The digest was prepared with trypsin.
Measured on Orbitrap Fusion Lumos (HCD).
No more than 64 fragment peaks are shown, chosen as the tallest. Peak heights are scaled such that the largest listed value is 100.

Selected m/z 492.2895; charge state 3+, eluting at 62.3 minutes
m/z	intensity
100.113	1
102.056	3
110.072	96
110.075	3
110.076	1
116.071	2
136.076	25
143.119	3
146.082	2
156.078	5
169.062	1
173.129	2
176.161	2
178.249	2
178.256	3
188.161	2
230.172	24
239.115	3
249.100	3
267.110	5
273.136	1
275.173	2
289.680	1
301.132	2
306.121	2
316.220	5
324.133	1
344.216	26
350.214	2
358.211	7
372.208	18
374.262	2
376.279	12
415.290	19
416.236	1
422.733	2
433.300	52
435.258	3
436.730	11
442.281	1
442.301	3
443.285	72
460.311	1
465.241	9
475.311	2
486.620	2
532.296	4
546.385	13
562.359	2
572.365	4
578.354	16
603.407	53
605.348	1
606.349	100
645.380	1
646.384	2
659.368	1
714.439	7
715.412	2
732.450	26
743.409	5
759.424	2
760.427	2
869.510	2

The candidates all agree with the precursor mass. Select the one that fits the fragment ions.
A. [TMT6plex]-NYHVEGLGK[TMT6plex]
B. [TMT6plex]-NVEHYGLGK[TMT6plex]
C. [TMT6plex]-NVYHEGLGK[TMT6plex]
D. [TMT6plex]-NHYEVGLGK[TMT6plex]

Option C.

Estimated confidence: 99%
Fragment annotation: 606.349 b3; 110.072 Imm-H; 443.285 b2; 603.407 y4; 433.300 y2; 732.450 y5; 344.216 b1; 136.076 Imm-Y; 230.172 cleaved tag; 415.290 a2; 372.208 b4^2; 578.354 a3; 546.385 y3; 376.279 y1; 436.730 b5^2; 465.241 b6^2; 714.439 y5-18; 743.409 b4; 316.220 a1; 267.110 int HE; 102.056 Imm-E; 239.115 int HE-28; 249.100 int HE-18; 435.258 y6^2; 715.412 a4; 869.510 y6; 306.121 int HEG-18; 301.132 int YH; 324.133 int HEG; 273.136 int YH-28